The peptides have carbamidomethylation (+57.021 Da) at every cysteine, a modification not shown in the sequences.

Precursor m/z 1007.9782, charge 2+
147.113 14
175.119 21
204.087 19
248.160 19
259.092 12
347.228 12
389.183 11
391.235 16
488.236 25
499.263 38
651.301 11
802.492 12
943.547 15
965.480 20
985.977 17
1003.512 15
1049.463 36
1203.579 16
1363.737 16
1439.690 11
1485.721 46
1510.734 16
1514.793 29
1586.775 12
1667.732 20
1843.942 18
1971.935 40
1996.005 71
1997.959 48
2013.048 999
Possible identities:
- EEIFGPVVCAYVYPDEK (90%)
Calculated monoisotopic mass: 2013.9394 Da
Protein match: Multifunctional fusion protein (NEMVEDRAFT_v1g186547, A7S7A5)
What each peak is: 147.113 (y1); 259.092 (b2); 488.236 (y4); 651.301 (y5); 1439.690 (y12)

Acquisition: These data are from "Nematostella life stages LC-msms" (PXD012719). Sample origin: Nematostella vectensis. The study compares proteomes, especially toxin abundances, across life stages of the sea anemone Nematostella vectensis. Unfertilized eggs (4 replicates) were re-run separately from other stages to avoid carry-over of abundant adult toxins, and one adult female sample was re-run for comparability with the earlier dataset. Eggs dejellied with cysteine; lysis in 8 M urea/ammonium bicarbonate, DTT/iodoacetamide, trypsin digestion, C18 StageTip desalting; nanoUHPLC 180-min gradient on 50 cm PepMap C18, Q Exactive Plus, data-dependent top-15 HCD. Cleaved with trypsin. Processing: isotope clusters collapsed and converted to charge 1; other peaks left as measured.